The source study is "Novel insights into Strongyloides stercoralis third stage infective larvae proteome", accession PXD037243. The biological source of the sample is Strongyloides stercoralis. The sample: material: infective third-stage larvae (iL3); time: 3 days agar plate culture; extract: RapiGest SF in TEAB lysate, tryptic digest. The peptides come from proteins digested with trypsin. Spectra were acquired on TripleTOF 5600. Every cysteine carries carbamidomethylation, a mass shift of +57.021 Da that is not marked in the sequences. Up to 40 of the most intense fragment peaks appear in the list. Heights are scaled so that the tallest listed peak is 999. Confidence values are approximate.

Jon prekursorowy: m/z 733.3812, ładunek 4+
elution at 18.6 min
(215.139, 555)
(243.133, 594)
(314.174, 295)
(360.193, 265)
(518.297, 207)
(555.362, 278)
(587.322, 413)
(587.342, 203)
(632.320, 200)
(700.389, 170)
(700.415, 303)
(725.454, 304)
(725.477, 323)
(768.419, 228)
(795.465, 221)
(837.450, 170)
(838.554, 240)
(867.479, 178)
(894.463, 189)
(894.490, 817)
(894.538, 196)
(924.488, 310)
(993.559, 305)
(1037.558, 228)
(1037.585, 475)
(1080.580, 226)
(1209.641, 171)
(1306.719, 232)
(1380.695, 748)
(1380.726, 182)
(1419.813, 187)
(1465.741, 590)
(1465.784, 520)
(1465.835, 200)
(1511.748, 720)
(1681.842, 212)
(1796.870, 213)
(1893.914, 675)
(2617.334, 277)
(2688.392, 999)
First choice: IEAFGLHVGLPDGLMGNSEVGHLNIGAGR
Certainty: 99%
PTMs: none | Elemental formula: C128H204N38O39S | Calculated mass: 2929.4869 Da | Precursor mass error: +3.0 ppm | Intensity explained: 63% | Bond coverage: 16 of 28 | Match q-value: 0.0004 | Neutral mass: 2929.496 Da
Fragment annotation: {"a2": 215.14, "b2": 243.13, "b3": 314.17, "y4": 360.19, "y6": 587.32, "y7": 700.42, "b7": 768.42, "b8": 867.48, "y9": 894.49, "b9": 924.49, "y10": 993.56, "b10": 1037.59, "y12": 1209.64, "y14": 1380.70, "y15": 1511.75, "y17": 1681.84, "y18": 1796.87, "y19": 1893.91, "y26": 2617.33, "y27": 2688.39}